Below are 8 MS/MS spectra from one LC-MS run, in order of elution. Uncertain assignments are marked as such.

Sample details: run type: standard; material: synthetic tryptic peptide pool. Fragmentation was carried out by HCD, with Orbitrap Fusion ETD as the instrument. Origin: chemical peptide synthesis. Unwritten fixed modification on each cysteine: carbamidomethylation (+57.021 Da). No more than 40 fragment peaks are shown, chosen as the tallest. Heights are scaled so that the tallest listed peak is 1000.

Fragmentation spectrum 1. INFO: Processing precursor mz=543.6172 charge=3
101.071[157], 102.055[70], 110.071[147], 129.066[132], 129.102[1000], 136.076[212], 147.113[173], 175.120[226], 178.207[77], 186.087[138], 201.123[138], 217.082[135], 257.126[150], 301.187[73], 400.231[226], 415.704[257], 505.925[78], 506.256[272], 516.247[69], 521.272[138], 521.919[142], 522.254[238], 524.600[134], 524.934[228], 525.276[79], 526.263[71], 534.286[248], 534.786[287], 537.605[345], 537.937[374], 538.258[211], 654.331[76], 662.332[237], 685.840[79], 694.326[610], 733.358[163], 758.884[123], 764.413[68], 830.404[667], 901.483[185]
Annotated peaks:
147.113  y1
830.404  y8
129.102  y1-H2O
201.123  y2-NH3
101.071  a1
537.605  precursor-NH3+++
102.055  imm E
537.937  precursor-NH3+++ M+1
Likeliest peptide: QEEAARLGLGQQEAK via the M+1 peak, 0.55; YSGNVTIENIHQPR via the M+1 peak, 0.05

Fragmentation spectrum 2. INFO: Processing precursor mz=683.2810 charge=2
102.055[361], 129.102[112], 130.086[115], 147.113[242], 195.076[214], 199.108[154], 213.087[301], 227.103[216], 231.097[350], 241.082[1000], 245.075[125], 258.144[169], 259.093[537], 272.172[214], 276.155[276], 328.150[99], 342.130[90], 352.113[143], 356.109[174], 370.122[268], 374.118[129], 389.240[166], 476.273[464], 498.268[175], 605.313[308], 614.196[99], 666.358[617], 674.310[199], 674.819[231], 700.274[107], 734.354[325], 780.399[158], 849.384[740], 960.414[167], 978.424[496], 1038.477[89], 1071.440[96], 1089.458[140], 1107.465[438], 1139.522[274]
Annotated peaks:
147.113  y1
276.155  y2
389.240  y3
476.273  y4
605.313  y5
734.354  y6
849.384  y7
978.424  y8
1107.465  y9
259.093  b2
129.102  y1-H2O
130.086  y1-NH3
258.144  y2-H2O
960.414  y8-H2O
1089.458  y9-H2O
241.082  b2-H2O
370.122  b3-H2O
614.196  b5-H2O
102.055  a1
231.097  a2
245.075  internal ED
356.109  internal EED-H2O
374.118  internal EED
Likeliest peptide: EEEEDEESLEK, 0.99
Molecular formula: C54H84N12O29
Theoretical neutral mass: 1364.5467 Da
Matched intensity: 68%
Specificity: one end was not made by the enzyme

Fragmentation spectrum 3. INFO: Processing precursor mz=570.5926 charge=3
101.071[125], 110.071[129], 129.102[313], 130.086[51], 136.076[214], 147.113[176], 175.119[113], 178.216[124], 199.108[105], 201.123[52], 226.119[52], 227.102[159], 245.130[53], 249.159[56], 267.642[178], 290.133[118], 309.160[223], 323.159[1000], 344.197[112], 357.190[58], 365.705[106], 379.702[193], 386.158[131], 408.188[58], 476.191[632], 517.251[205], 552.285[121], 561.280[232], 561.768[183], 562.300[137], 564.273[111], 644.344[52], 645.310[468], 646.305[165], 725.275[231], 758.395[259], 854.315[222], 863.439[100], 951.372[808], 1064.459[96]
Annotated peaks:
147.113  y1
725.275  y6
854.315  y7
951.372  y8
476.191  y8++
1064.459  y9
517.251  b4
645.310  b5
323.159  b5++
758.395  b6
379.702  b6++
129.102  y1-H2O
130.086  y1-NH3
386.158  b3-H2O
199.108  internal PE-CO
227.102  internal PE
101.071  imm Q
110.071  imm H
646.305  b5 M+1
Likeliest peptide: HEHLQLPESECSDK via the M+1 peak, 0.90
Molecular formula: C70H109N21O27S
Theoretical neutral mass: 1707.7522 Da
Matched intensity: 69%

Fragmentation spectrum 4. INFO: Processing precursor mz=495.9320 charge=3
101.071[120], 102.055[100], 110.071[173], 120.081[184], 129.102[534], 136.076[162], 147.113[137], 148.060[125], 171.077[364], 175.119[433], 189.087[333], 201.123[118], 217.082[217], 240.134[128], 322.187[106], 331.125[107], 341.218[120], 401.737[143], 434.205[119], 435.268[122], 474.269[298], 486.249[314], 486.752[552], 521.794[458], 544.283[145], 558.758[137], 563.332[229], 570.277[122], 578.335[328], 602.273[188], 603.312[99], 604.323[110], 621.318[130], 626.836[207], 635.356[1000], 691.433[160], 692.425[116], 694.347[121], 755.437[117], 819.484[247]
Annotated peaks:
175.119  y1
486.249  y13++
621.318  y16++
755.437  b8
486.752  y13++ M+1
Likeliest peptide: RSRGGLGAGAAGGGGAGR via the M+1 peak, 0.60; M(+15.99)LQDGILTNHLSK, 0.10

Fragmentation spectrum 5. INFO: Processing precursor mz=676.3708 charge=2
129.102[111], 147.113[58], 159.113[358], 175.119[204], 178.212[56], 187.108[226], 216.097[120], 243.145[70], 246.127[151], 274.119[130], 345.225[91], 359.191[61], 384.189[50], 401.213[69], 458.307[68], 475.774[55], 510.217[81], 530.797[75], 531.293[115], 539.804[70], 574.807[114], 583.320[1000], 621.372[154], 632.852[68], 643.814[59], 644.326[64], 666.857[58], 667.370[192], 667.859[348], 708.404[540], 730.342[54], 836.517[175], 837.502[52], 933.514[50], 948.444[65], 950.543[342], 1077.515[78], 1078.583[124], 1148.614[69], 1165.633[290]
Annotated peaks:
175.119  y1
345.225  y3
458.307  y4
621.372  y5
708.404  y6
950.543  y8
475.774  y8++
539.804  y9++
1165.633  y10
583.320  y10++
632.852  y11++
187.108  b2
933.514  y8-NH3
530.797  y9-H2O++
531.293  y9-NH3++
1148.614  y10-NH3
574.807  y10-NH3++
384.189  b4-H2O
159.113  a2
667.370  precursor-H2O++
667.859  precursor-NH3++
216.097  internal SQ
243.145  internal NK
Likeliest peptide: SVSQNKSYLAVR, 0.99
Molecular formula: C58H98N18O19
Theoretical neutral mass: 1350.7256 Da
Matched intensity: 76%
Specificity: one end was not made by the enzyme

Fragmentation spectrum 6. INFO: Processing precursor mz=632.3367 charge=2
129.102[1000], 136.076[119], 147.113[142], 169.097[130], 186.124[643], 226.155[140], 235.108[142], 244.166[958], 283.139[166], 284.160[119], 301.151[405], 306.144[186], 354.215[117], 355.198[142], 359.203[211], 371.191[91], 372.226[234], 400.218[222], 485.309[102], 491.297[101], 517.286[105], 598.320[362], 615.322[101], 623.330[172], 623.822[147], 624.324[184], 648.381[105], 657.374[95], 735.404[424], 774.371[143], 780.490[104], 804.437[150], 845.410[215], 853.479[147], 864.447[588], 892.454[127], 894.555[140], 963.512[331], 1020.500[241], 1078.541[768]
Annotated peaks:
147.113  y1
244.166  y2
372.226  y3
485.309  y4
735.404  y6
864.447  y7
963.512  y8
1078.541  y9
186.124  b2
301.151  b3
400.218  b4
1020.500  b9
129.102  y1-H2O
226.155  y2-H2O
354.215  y3-H2O
355.198  y3-NH3
359.203  y6-H2O++
169.097  b2-NH3
283.139  b3-H2O
623.330  precursor-H2O++
623.822  precursor-NH3++
136.076  imm Y
624.324  precursor-NH3++ M+1
Likeliest peptide: GKDVESYLQPK, 0.90
Molecular formula: C56H90N14O19
Theoretical neutral mass: 1262.6507 Da
Matched intensity: 76%
Specificity: one end was not made by the enzyme

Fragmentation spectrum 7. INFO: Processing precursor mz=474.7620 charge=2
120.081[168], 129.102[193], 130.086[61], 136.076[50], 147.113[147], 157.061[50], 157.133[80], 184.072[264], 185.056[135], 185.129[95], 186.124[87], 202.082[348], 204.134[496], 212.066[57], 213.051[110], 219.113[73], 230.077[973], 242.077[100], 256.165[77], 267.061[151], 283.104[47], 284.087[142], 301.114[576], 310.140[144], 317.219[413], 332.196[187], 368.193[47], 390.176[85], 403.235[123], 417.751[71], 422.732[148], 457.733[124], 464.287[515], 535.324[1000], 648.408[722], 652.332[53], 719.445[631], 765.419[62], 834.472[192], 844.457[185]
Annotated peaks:
147.113  y1
204.134  y2
317.219  y3
464.287  y4
535.324  y5
648.408  y6
719.445  y7
834.472  y8
230.077  b2
301.114  b3
129.102  y1-H2O
130.086  y1-NH3
186.124  y2-H2O
212.066  b2-H2O
213.051  b2-NH3
283.104  b3-H2O
284.087  b3-NH3
202.082  a2
157.133  internal AL-CO
185.129  internal AL
219.113  internal AF
256.165  internal ALA
332.196  internal LAF
403.235  internal ALAF
120.081  imm F
Likeliest peptide: NDALAFLGK, 0.99
Molecular formula: C43H69N11O13
Theoretical neutral mass: 947.5076 Da
Matched intensity: 82%
Specificity: one end was not made by the enzyme

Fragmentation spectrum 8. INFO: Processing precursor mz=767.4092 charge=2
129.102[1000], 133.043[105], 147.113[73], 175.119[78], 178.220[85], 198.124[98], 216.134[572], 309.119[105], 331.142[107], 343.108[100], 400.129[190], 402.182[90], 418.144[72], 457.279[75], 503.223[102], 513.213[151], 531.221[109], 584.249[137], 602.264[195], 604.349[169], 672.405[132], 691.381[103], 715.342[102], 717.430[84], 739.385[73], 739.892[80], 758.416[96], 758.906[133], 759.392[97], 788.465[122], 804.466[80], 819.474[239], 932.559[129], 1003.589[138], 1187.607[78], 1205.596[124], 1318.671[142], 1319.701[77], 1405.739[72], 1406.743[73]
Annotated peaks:
147.113  y1
216.134  y2
457.279  y4
672.405  y6
819.474  y7
932.559  y8
1003.589  y9
418.144  b4
531.221  b5
602.264  b6
715.342  b7
1205.596  b11
1318.671  b12
129.102  y1-H2O
198.124  y2-H2O
343.108  b3-H2O
400.129  b4-H2O
513.213  b5-H2O
584.249  b6-H2O
1187.607  b11-H2O
503.223  a5
758.416  precursor-H2O++
758.906  precursor-NH3++
331.142  internal CGL
402.182  internal ACGL
133.043  imm C(cam)
Likeliest peptide: EACGLAIFSKQIS(-18.01)K, 0.90
Molecular formula: C68H112N18O20S
Theoretical neutral mass: 1532.8021 Da
Matched intensity: 78%